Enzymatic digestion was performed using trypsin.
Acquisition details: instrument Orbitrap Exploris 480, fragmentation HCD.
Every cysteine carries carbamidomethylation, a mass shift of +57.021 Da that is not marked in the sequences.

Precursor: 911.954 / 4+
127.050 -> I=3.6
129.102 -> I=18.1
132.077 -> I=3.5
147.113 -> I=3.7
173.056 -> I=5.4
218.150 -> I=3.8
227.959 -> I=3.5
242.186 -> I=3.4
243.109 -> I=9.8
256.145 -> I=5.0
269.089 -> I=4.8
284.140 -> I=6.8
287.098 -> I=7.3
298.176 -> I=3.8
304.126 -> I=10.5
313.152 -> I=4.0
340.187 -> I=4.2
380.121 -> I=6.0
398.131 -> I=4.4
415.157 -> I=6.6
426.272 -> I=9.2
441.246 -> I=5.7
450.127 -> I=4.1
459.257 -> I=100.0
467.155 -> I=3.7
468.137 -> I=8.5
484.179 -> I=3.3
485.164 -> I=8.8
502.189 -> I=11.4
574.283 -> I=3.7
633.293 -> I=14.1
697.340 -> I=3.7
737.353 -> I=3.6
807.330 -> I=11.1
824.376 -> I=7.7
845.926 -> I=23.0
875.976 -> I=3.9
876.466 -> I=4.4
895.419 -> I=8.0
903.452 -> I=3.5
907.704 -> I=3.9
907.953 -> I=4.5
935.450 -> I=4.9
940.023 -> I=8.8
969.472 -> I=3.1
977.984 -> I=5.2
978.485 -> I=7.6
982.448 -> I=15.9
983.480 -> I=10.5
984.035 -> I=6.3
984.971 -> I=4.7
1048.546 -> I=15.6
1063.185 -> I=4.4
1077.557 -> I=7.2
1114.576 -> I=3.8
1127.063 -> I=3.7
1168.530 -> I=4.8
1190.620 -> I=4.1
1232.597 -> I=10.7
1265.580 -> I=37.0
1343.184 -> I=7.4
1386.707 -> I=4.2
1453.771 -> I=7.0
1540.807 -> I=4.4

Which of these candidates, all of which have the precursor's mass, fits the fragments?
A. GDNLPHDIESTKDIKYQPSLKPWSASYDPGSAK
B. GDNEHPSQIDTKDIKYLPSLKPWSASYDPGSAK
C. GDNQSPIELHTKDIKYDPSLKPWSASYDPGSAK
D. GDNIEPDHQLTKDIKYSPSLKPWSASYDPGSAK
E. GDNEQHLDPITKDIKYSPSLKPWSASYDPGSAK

The answer is C, GDNQSPIELHTKDIKYDPSLKPWSASYDPGSAK. Matched b and y ions by option: 17 for A, 17 for B, 23 for C, 17 for D and 17 for E.

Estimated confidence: secure, 99%
Fragment ions:
ion	m/z
y1-H2O	129.102
y1	147.113
b2	173.056
y2	218.150
internal IK	242.186
internal NQ	243.109
internal PW-CO	256.145
b3-H2O	269.089
internal PW	284.140
b3	287.098
internal SPI	298.176
internal QSP	313.152
internal PIE	340.187
b4-NH3	398.131
b4	415.157
internal PSLK	426.272
y5-H2O	441.246
y5	459.257
b5-H2O	484.179
b5-NH3	485.164
b5	502.189
y6	574.283
y12^2+	633.293
y13^2+	697.340
y7	737.353
y8	824.376
y16^2+	845.926
y9	895.419
parent-NH3^4+	907.704
parent-NH3^4+ M+1	907.953
b17-NH3^2+	969.472
b17^2+	977.984
y26^3+	978.485
y10	982.448
y18^2+	984.971
y28^3+	1048.546
y29^3+	1077.557
y11	1168.530
b21^2+	1190.620
y12	1265.580